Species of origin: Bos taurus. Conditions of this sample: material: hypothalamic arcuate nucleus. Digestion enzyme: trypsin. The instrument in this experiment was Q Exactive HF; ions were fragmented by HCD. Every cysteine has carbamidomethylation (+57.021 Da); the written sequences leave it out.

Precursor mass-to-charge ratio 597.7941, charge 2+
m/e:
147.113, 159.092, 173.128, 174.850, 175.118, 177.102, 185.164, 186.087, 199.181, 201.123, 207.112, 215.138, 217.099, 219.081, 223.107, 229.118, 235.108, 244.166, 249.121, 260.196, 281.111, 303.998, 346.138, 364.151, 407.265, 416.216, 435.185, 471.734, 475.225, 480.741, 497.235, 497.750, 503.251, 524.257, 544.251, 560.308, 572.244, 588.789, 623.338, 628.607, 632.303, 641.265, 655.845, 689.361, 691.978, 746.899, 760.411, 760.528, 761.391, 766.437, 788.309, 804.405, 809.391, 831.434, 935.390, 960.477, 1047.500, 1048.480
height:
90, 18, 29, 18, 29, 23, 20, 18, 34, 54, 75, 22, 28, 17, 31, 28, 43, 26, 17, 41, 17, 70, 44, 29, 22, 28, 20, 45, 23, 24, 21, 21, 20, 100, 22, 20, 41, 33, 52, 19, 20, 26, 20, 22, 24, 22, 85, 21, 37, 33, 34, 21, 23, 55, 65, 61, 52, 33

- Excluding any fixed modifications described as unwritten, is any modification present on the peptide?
  No, there is none to report.

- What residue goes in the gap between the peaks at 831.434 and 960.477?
  The residue mass of glutamate (E) is 129.043, which matches the gap of 129.043.

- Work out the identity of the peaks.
  147.113 -> y1 +K, 260.196 -> y2 +L, 407.265 -> y3 +F, 623.338 -> y5 +SE, 831.434 -> y7 +AH, 416.216 -> y7++, 960.477 -> y8 +E, 480.741 -> y8++, 1047.500 -> y9 +S, 524.257 -> y9++, 235.108 -> b2 +FS, 364.151 -> b3 +E, 435.185 -> b4 +A, 572.244 -> b5 +H, 788.309 -> b7 +SE, 935.390 -> b8 +F, 1048.480 -> b9 +L, 471.734 -> y8-H2O++, 217.099 -> b2-H2O, 346.138 -> b3-H2O, 641.265 -> b6-H2O, 207.112 -> a2, 544.251 -> a5, 588.789 -> parent-H2O++

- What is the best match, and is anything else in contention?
  FSEAHSEFLK
Confidence in the match: 99%
Also possible: -